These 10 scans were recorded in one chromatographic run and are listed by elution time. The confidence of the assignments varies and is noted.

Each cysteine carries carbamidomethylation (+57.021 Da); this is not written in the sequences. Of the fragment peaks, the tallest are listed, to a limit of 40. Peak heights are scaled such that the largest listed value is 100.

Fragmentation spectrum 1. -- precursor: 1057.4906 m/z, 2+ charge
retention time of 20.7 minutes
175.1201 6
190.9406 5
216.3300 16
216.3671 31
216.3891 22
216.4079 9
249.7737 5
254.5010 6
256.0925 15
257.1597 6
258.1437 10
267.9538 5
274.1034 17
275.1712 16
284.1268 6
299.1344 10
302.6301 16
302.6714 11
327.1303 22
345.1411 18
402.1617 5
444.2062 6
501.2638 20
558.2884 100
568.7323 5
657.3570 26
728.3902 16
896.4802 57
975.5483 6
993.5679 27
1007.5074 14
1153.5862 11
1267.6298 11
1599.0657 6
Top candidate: GDTAVDESANEQPAAVGPEQK picked at isotope +1 (0.99)
Calculated monoisotopic mass: 2111.9607 Da
Bond coverage: 11 of 20
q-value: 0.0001
Source protein: Expressed conserved protein (A0A068Y743)
Fragment ions:
256.09  b_3-H2O
257.16  y_2-H2O
258.14  y_2-NH3
274.10  b_3
275.17  y_2
284.13  internal GPE
327.13  b_4-H2O
345.14  b_4
402.16  internal ESAN
444.21  b_5
501.26  y_4
558.29  y_5
657.36  y_6
728.39  y_7
896.48  y_9
1007.51  y_10-NH3
1153.59  y_11
1267.63  y_12

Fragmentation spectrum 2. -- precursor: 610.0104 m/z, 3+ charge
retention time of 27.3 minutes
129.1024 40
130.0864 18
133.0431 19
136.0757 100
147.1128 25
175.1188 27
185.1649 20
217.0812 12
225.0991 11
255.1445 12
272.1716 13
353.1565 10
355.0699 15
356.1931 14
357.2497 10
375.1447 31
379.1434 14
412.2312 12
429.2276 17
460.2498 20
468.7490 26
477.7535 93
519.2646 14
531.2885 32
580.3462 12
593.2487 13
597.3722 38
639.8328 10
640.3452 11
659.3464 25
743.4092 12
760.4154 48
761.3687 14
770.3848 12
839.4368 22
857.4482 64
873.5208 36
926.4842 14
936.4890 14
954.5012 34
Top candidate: KLQNIYLPPTQASTPR picked at isotope +1 (0.99)
Calculated monoisotopic mass: 1826.0050 Da
Bond coverage: 8 of 15
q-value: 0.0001
Source protein: Lipase maturation factor (EmuJ_000995800, A0A068YFY9)
Fragment ions:
136.08  Imm-Y
175.12  y_1
255.14  y_2-NH3
272.17  y_2
356.19  y_3-NH3
429.23  y_8++
460.25  y_4
468.75  y_9-H2O++
477.75  y_9++
531.29  y_5
580.35  b_5-NH3
597.37  b_5
659.35  y_6
743.41  b_6-NH3
839.44  y_8-H2O
857.45  y_8
873.52  b_7
936.49  y_9-H2O
954.50  y_9

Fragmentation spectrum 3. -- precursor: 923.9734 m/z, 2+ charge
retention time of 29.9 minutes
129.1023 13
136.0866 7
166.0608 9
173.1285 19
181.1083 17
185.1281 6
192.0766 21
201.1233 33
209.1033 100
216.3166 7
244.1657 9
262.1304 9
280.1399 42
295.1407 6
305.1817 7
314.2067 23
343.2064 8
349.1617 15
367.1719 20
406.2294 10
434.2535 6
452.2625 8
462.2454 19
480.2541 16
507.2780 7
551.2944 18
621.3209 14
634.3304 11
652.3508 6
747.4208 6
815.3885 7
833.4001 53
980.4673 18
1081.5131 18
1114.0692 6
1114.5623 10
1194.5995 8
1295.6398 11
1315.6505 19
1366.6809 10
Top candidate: AHASLATLTFPDNTTGTK picked at isotope +1 (0.99)
Calculated monoisotopic mass: 1844.9268 Da
Bond coverage: 13 of 17
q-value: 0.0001
Source protein: Xaa pro aminopeptidase (EmuJ_000864100, A0A068YFP8)
Fragment ions:
129.10  y_1-H2O
173.13  internal SL-CO
181.11  a_2
185.13  internal LA
201.12  internal SL
209.10  b_2
262.13  b_3-H2O
280.14  b_3
305.18  y_3
349.16  b_4-H2O
367.17  b_4
406.23  y_4
452.26  a_5
462.25  b_5-H2O
480.25  b_5
507.28  y_5
551.29  b_6
621.32  y_6
634.33  b_7-H2O
747.42  b_8-H2O
815.39  y_8-H2O
833.40  y_8
980.47  y_9
1081.51  y_10
1194.60  y_11
1295.64  y_12
1366.68  y_13

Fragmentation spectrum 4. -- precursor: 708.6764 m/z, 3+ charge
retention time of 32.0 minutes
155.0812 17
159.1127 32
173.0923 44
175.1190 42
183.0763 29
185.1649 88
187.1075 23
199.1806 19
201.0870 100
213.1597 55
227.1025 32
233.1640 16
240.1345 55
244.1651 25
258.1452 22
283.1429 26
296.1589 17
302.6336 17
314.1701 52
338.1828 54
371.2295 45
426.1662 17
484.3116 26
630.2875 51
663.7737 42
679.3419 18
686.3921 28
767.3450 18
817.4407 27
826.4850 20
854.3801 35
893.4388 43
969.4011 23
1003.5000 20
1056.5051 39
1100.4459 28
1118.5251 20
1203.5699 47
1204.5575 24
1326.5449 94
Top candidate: EALIEKLPEMDSHYEYR picked at isotope +1 (0.99)
Calculated monoisotopic mass: 2122.0041 Da
Bond coverage: 10 of 16
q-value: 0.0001
Source protein: Armadillo type fold (EmuJ_000222600, A0A087W110)
Fragment ions:
173.09  a_2
175.12  y_1
183.08  b_2-H2O
201.09  b_2
227.10  internal PE
240.13  internal EK-H2O
258.15  internal EK
296.16  b_3-H2O
314.17  b_3
338.18  y_2
371.23  internal IEK
484.31  internal LIEK
630.29  y_4
663.77  y_10++
767.35  y_5
854.38  y_6
969.40  y_7
1100.45  y_8
1326.54  y_10

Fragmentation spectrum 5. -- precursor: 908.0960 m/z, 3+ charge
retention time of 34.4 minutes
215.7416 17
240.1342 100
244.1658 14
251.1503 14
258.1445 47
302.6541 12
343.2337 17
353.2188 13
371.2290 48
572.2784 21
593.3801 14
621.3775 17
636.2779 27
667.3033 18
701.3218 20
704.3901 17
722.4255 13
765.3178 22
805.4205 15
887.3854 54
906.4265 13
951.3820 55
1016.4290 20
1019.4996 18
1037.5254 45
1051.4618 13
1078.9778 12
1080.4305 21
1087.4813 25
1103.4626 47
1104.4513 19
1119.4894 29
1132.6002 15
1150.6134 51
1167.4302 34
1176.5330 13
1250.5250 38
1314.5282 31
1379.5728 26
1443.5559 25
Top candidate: GTVLLHTADELKEFSEGEEGQM(+15.99)ER picked at isotope +1 (0.99)
Calculated monoisotopic mass: 2720.2599 Da
Bond coverage: 13 of 23
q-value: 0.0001
Source protein: T-complex protein 1 subunit theta (EmuJ_000683800, A0A068YAT9)
Fragment ions:
240.13  b_3-H2O
251.15  internal LH
258.14  b_3
343.23  a_4
353.22  b_4-H2O
371.23  b_4
572.28  y_5-CH4SO
593.38  a_6
621.38  b_6
636.28  y_5
701.32  y_6-CH4SO
704.39  b_13++
722.43  b_7
765.32  y_6
887.39  y_8-CH4SO
951.38  y_8
1016.43  y_9-CH4SO
1019.50  b_10-H2O
1037.53  b_10
1080.43  y_9
1087.48  y_19-CH4SO++
1103.46  y_10-CH4SO
1119.49  y_19++
1132.60  b_11-H2O
1150.61  b_11
1250.53  y_11-CH4SO
1314.53  y_11
1379.57  y_12-CH4SO
1443.56  y_12

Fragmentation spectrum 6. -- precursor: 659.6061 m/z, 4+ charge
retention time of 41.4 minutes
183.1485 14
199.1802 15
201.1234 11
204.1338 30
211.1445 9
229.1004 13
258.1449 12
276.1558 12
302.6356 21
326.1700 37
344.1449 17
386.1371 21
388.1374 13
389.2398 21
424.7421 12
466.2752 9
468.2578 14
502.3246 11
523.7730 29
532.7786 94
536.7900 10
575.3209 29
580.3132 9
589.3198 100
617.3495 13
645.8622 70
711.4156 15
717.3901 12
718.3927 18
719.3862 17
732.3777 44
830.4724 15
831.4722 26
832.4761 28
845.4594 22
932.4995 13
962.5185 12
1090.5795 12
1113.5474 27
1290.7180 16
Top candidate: VRELNVHSEILPLDSSLDDILEK picked at isotope +1 (0.99)
Calculated monoisotopic mass: 2633.3912 Da
Bond coverage: 13 of 22
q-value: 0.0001
Source protein: GMP synthase (glutamine-hydrolyzing) (EmuJ_001198000, A0A068XUU5)
Fragment ions:
183.15  internal LP-CO
201.12  internal SL
211.14  internal LP
258.14  y_2-H2O
276.16  y_2
326.17  internal PLD
344.14  internal LDD
389.24  y_3
424.74  b_7++
468.26  b_8++
502.32  y_4
523.77  b_9-H2O++
532.78  b_9++
580.31  b_10-H2O++
589.32  b_10++
617.35  y_5
645.86  b_11++
711.42  b_6
732.38  y_6
845.46  y_7
932.50  y_8
1290.72  b_11

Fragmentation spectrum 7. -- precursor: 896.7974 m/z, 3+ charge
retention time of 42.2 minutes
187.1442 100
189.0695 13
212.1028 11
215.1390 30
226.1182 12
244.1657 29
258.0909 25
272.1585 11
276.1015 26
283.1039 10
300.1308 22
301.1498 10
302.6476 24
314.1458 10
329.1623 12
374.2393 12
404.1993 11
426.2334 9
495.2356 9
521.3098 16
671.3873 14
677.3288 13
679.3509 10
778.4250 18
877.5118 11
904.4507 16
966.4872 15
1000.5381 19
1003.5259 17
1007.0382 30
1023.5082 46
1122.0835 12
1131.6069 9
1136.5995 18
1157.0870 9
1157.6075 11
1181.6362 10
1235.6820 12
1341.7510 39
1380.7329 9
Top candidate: MGSVANQAMDVLEPLKVNLTTACPK picked at isotope +1 (0.75); MGSVAN(+0.98)QAMDVLEPLKVNLTTACPK (0.10); another sequence or form (0.15)
A deamidated peptide is hard to tell from a heavier isotope of the unmodified one.
Source protein: E1 ubiquitin-activating enzyme (EmuJ_000711500, A0A068Y8K3)
Fragment ions, taking the likeliest candidate:
189.07  b_2
244.17  y_2
258.09  b_3-H2O
276.10  b_3
314.15  internal ANQ
404.20  y_3
671.39  y_12++
677.33  y_6
904.45  y_8
1000.54  y_18++
1003.53  y_9
1131.61  y_10
1157.09  y_21++
1341.75  y_12

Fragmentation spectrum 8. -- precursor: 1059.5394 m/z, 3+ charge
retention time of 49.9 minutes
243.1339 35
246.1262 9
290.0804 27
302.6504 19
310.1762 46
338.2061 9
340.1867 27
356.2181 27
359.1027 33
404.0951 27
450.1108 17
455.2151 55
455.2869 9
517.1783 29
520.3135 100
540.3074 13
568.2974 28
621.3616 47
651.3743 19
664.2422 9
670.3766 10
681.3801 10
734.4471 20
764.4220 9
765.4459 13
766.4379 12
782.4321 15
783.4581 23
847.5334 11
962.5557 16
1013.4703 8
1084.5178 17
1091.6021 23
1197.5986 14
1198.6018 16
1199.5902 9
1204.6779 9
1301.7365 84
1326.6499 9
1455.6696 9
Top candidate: ELLVTNIENGDICECIPLEDIITPIYK picked at isotope +2 (0.95)
Calculated monoisotopic mass: 3173.5876 Da
Bond coverage: 15 of 26
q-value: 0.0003
Source protein: Epidermal growth factor receptor kinase (EmuJ_000099700, A0A087VYN4)
Fragment ions:
243.13  b_2
290.08  internal CE
310.18  y_2
338.21  b_3-H2O
340.19  internal PLE
356.22  b_3
450.11  internal CEC
455.22  internal PLED
455.29  b_4
520.31  y_4
568.30  internal PLEDI
621.36  y_5
651.37  y_11++
670.38  b_6
681.38  internal PLEDII
734.45  y_6
765.45  b_7-H2O
766.44  b_7-NH3
783.46  b_7
847.53  y_7
962.56  y_8
1091.60  y_9
1198.60  b_11
1204.68  y_10
1301.74  y_11

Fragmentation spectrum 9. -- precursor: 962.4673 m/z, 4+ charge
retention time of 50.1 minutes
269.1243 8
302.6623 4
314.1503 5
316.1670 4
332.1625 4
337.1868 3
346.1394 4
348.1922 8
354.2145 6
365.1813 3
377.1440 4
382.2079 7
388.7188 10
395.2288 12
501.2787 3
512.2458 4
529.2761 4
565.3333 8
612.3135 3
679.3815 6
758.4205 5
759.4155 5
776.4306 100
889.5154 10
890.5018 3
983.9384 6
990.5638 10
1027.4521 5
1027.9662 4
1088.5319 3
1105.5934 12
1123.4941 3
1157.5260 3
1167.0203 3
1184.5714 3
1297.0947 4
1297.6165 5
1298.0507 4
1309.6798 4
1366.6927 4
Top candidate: LFSPFASSLTHLWMSHDDSATFGGFDTLPNGLFTK picked at isotope +2 (0.90)
Calculated monoisotopic mass: 3843.8243 Da
Bond coverage: 11 of 34
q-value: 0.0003
Source protein: Leucine rich repeat containing protein 15 (EmuJ_000500600, A0A068Y3K9)
Fragment ions:
269.12  internal PNG
314.15  internal FSP-H2O
316.17  internal PFA
332.16  internal FSP
348.19  b_3
377.14  internal GGFD
382.21  internal LPNG
388.72  y_7++
395.23  y_3
529.28  internal PNGLF
565.33  y_5
679.38  y_6
758.42  y_7-H2O
776.43  y_7
889.52  y_8
990.56  y_9
1027.97  b_18-H2O++
1105.59  y_10
1157.53  b_21-H2O++
1297.09  b_24++
1309.68  y_12
1366.69  y_13

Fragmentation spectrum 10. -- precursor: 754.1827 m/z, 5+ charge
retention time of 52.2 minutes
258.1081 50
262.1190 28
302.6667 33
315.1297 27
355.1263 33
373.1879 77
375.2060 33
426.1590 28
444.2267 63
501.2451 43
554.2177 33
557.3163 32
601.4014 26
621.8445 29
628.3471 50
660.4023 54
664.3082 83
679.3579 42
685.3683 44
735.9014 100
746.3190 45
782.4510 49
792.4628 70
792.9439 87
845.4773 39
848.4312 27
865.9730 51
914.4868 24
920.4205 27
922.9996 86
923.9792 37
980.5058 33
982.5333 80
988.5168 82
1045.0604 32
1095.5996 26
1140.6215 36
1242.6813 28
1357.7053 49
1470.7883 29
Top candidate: IAPQFAGYQQQDAQELMNFLLDFLHEDLNKVK picked at isotope +3 (0.85); another sequence or form (0.15)
Calculated monoisotopic mass: 3762.8716 Da
Bond coverage: 15 of 31
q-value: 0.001
Source protein: Ubiquitin carboxyl-terminal hydrolase (EmuJ_000837800, A0A068YBX3)
Fragment ions:
258.11  internal QE
262.12  internal NF
315.13  internal QDA
373.19  internal PQF
444.23  internal APQF
501.25  internal PQFAG
557.32  b_5
601.40  y_5
621.84  y_10++
628.35  b_6
664.31  internal PQFAGY
679.36  y_11++
685.37  b_7
735.90  y_12++
845.48  y_7
848.43  b_8
865.97  y_14++
914.49  y_15-NH3++
923.00  y_15++
982.53  y_8
988.52  y_16++
1045.06  y_17++
1095.60  y_9
1242.68  y_10
1357.71  y_11
1470.79  y_12

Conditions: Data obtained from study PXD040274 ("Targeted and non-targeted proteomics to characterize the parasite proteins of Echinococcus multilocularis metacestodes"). The material is from Echinococcus multilocularis. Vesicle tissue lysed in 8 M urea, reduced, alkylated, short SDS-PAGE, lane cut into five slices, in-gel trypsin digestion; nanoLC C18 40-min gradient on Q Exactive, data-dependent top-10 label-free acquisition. Sample details: material: metacestode vesicle tissue; method: nanoLC C18, Q Exactive, data-dependent label-free. The protein sample was treated with trypsin for digestion. Precursors were fragmented using HCD.